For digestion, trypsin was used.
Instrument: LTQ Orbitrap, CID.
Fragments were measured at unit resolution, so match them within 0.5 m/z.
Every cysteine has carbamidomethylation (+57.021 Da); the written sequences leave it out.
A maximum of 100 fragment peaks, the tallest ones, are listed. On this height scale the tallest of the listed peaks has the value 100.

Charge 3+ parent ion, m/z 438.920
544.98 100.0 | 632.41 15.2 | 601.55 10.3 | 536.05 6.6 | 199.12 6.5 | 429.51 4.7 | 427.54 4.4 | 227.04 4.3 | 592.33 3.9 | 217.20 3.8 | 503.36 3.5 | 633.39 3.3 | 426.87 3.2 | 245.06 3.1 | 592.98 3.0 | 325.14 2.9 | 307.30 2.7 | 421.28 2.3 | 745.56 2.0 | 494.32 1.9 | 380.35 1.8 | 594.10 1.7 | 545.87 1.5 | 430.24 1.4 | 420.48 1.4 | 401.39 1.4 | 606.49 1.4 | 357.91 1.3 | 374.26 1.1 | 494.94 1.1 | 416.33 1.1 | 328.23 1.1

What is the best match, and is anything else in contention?
1. IITVEKEHFAK | firm

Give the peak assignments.
| m/z | ion |
|---|---|
| 544.98 | y9++ |
| 601.55 | y10++ |
| 199.12 | a2+ |
| 227.04 | b2+ |
| 592.33 | y10-H2O++ |

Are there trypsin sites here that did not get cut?
The sequence shows 1: after K6.

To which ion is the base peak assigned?
The peak at m/z 544.98 belongs to y9++, i.e. the last 9 residues (TVEKEHFAK), charge 2+.

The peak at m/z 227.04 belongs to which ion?
m/z 227.04 is labelled b2+, which refers to the first 2 residues (II), charge 1+.